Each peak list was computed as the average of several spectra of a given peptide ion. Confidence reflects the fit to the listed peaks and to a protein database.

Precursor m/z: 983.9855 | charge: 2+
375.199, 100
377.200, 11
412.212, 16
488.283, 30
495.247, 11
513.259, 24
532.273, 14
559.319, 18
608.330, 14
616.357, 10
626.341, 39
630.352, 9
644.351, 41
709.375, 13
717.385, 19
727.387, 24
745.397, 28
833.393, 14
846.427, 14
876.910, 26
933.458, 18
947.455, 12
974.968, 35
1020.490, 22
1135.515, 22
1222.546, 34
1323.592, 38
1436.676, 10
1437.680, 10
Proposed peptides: {"TLSQTLTSDSSESAALPMK": "very strong, 99%"}
Modifications: none; Calculated mass: 1965.9565 Da; Bonds covered: 14 of 18; Order taken from the database: T1-L2, Q4-T5, P17-K19
Peak assignments: y3 375.199, y4 488.283, y5 559.319, y6 630.352, y7 717.385, y8 846.427, y9 933.458, y10 1020.490, y11 1135.515, y12 1222.546, y13 1323.592, y14 1436.676, y16(2+) 833.393, y17(2+) 876.910, b6 644.351, b7 745.397, b9 947.455, b4-H2O 412.212, b5-H2O 513.259, b6-H2O 626.341, b7-H2O 727.387, a6 616.357, prec-H2O(2+) 974.968, y14 13C 1437.680

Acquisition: Source organism: Zea mays. How were the ions fragmented? By CID.